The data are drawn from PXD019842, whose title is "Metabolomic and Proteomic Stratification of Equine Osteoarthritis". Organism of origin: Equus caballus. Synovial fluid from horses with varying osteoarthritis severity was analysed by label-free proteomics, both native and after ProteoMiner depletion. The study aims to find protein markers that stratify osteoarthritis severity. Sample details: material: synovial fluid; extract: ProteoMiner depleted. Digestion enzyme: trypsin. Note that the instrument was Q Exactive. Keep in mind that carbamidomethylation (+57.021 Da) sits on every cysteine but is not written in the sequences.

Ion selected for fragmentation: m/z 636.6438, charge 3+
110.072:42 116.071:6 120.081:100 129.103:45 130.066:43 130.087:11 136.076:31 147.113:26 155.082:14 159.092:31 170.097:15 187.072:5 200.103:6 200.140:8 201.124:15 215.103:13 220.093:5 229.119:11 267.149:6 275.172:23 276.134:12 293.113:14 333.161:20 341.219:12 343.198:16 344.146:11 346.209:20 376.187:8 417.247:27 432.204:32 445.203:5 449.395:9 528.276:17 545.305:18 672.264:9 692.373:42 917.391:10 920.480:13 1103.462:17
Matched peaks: 147.11 (y1+ +K) | 275.17 (y3+ +GA) | 346.21 (y4+ +A) | 417.25 (y5+ +A) | 545.31 (y6+ +Q) | 692.37 (y7+ +F) | 920.48 (y9+ +DL) | 432.20 (b3+ +FFH) | 917.39 (b7+) | 1103.46 (b9+ +AD) | 129.10 (y1-H2O+) | 130.09 (y1-NH3+) | 200.14 (y2-H2O+) | 201.12 (y2-NH3+) | 528.28 (y6-NH3+) | 267.15 (a2+) | 187.07 (internal-AD) | 200.10 (internal-QA) | 229.12 (internal-DL) | 276.13 (internal-FQ) | 376.19 (internal-DLF) | 672.26 (internal-PDSWAD) | 110.07 (H immonium) | 120.08 (F immonium) | 159.09 (W immonium)
Best candidate: FFHPDSWADLFQAAGAK (confidence 0.99)
PTMs: none; Molecular formula: C91H122N22O24; Error: +4.9 ppm; Explained intensity: 72%; Bond coverage: 10 of 16; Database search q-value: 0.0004; Taxon: Equus caballus